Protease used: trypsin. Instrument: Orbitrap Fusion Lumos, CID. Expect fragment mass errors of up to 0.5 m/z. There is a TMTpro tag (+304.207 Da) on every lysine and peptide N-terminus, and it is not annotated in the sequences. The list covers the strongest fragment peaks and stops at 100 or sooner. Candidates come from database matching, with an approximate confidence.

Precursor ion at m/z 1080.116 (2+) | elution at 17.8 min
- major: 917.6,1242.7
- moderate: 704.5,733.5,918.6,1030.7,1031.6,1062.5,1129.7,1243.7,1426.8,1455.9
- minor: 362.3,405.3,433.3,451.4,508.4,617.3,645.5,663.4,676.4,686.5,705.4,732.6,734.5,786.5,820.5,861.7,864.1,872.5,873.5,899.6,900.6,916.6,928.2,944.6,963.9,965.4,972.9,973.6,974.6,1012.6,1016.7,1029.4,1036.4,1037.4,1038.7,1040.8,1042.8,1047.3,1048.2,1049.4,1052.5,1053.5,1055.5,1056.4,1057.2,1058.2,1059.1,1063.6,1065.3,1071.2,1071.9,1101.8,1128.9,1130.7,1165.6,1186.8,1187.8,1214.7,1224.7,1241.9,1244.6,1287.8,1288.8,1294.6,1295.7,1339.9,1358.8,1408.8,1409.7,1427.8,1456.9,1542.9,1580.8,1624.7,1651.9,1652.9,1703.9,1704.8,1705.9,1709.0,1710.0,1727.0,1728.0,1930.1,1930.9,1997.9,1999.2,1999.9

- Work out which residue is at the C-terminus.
  Lysine, written K.

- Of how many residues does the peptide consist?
  It has 17 residues.

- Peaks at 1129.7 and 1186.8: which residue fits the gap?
  Observed 57.1, residue mass 57.0, matched to glycine (G).

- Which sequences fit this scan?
  * GAPSSPATGVLPSPQGK (99%)

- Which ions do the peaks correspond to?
  451.4 y1; 508.4 y2; 733.5 y4; 820.5 y5; 917.6 y6; 1030.7 y7; 1129.7 y8; 1186.8 y9; 1287.8 y10; 1358.8 y11; 1455.9 y12; 1542.9 y13; 1727.0 y15; 864.1 y15^2; 362.3 b1; 433.3 b2; 617.3 b4; 704.5 b5; 872.5 b7; 973.6 b8; 1242.7 b11; 1339.9 b12; 1426.8 b13; 1651.9 b15; 686.5 b5-H2O; 1224.7 b11-H2O; 1408.8 b13-H2O; 405.3 a2; 676.4 a5; 1214.7 a11; 1071.2 precursor-H2O^2; 705.4 b5 M+1; 734.5 y4 M+1; 873.5 b7 M+1; 918.6 y6 M+1; 974.6 b8 M+1; 1031.6 y7 M+1; 1130.7 y8 M+1; 1187.8 y9 M+1; 1243.7 b11 M+1; 1288.8 y10 M+1; 1409.7 b13-H2O M+1; 1427.8 b13 M+1; 1456.9 y12 M+1; 1652.9 b15 M+1; 1728.0 y15 M+1

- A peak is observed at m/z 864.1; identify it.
  m/z: 864.1 | Ion: y15^2 | Description: the last 15 residues (PSSPATGVLPSPQGK), charge 2+

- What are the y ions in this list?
  y1, y2, y4, y5, y6, y7, y8, y9, y10, y11, y12, y13 and y15.